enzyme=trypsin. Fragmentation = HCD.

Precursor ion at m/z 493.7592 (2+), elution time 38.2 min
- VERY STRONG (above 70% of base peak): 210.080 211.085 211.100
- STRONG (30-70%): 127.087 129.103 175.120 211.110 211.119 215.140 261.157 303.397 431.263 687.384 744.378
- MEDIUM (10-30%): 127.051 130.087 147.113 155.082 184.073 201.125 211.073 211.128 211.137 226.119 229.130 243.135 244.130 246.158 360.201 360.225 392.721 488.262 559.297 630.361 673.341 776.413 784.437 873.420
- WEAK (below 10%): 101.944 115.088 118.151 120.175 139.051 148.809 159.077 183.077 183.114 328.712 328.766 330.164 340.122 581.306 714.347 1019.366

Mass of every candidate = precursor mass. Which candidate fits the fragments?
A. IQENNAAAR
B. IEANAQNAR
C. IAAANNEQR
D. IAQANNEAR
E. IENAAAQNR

Answer: B, IEANAQNAR.

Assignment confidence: high
Peaks accounted for: y1 175.120 | y2 246.158 | y3 360.201 | y4 488.262 | y5 559.297 | y6 673.341 | y7 744.378 | y8 873.420 | b2 243.135 | y2-NH3 229.130 | a2 215.140